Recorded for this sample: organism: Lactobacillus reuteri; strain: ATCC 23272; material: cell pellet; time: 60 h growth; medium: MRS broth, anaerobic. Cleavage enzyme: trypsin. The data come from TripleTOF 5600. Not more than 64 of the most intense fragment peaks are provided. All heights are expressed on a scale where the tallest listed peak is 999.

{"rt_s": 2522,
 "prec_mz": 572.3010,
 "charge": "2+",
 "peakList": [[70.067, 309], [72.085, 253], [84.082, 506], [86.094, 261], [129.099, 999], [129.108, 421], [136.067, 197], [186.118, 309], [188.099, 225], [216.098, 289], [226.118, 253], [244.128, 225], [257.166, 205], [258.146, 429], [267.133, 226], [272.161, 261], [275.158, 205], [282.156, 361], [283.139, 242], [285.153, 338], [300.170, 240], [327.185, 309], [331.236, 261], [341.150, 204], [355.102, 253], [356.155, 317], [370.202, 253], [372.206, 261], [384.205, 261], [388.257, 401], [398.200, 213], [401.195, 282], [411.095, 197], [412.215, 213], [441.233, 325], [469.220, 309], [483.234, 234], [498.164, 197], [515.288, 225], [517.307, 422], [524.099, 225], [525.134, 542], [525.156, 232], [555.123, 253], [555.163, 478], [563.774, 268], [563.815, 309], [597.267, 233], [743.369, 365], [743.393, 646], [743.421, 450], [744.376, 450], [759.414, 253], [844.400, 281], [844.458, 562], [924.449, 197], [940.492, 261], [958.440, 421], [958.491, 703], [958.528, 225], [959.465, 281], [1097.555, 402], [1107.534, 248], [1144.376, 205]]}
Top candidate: GKNTPEEIQK - firm, 99%
Formula: C48H82N14O18 | Calculated mass: 1142.5932 Da | Protein: Phosphate acetyltransferase (Lreu_0398, A5VIJ3) | Taxon: Limosilactobacillus reuteri | Observed mass: 1142.587 Da
Explained peaks: 958.49 y8 | 743.39 y6 | 844.46 y7 | 84.08 imm. K-17 | 258.15 y2-17 | 517.31 y4 | 388.26 y3 | 282.16 b3-18 | 70.07 imm. P | 186.12 b2 | 563.77 prec-17(2+) | 86.09 imm. L/I | 372.21 y6(2+) | 384.21 b4-17 | 940.49 y8-18 | 283.14 b3-17 | 300.17 b3 | 257.17 y2-18